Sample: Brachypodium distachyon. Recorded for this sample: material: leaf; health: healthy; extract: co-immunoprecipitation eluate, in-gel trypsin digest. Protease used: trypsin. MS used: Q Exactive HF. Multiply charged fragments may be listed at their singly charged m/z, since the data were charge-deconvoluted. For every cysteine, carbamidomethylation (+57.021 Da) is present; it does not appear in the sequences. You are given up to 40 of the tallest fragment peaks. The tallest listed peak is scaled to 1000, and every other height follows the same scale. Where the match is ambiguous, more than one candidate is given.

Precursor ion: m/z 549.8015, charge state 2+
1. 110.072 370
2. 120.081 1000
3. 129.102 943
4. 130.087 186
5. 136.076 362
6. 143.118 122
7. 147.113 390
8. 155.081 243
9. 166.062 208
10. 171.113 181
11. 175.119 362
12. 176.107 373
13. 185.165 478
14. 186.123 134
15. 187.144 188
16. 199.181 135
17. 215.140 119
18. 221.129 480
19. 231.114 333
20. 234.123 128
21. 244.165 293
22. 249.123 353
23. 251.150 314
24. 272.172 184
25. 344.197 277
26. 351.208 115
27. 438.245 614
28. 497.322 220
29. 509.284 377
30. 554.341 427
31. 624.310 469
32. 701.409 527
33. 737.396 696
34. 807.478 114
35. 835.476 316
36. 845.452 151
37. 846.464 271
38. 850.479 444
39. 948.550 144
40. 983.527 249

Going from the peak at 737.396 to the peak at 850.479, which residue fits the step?
The separation is 113.083, consistent with leucine or isoleucine (L/I) at residue mass 113.084.

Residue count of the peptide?
Residues: 10.

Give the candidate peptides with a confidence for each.
FTILDAPGHK
How sure: very high

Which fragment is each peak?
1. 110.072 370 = imm. H
2. 120.081 1000 = imm. F
3. 129.102 943 = y1-H2O+
4. 130.087 186 = y1-NH3+
5. 136.076 362 = unassigned
6. 143.118 122 = unassigned
7. 147.113 390 = y1+
8. 155.081 243 = PG internal
9. 166.062 208 = unassigned
10. 171.113 181 = unassigned
11. 175.119 362 = unassigned
12. 176.107 373 = unassigned
13. 185.165 478 = unassigned
14. 186.123 134 = unassigned
15. 187.144 188 = TI-CO internal
16. 199.181 135 = unassigned
17. 215.140 119 = TI internal
18. 221.129 480 = a2+
19. 231.114 333 = b2-H2O+
20. 234.123 128 = unassigned
21. 244.165 293 = unassigned
22. 249.123 353 = b2+
23. 251.150 314 = unassigned
24. 272.172 184 = unassigned
25. 344.197 277 = b3-H2O+
26. 351.208 115 = unassigned
27. 438.245 614 = y4+
28. 497.322 220 = unassigned
29. 509.284 377 = y5+
30. 554.341 427 = unassigned
31. 624.310 469 = y6+
32. 701.409 527 = unassigned
33. 737.396 696 = y7+
34. 807.478 114 = unassigned
35. 835.476 316 = unassigned
36. 845.452 151 = unassigned
37. 846.464 271 = unassigned
38. 850.479 444 = y8+
39. 948.550 144 = unassigned
40. 983.527 249 = unassigned

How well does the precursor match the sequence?
Error in ppm: +1.4 (calculated m/z 549.8007).

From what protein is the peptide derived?
Tr-type G domain-containing protein (LOC100841181, I1IWN6), residues 182 to 191; it is shared, with other genes numbering 1.

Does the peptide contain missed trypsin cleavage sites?
None were missed.

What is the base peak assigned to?
The ion at m/z 120.081 is imm. F, corresponding to the immonium ion of phenylalanine.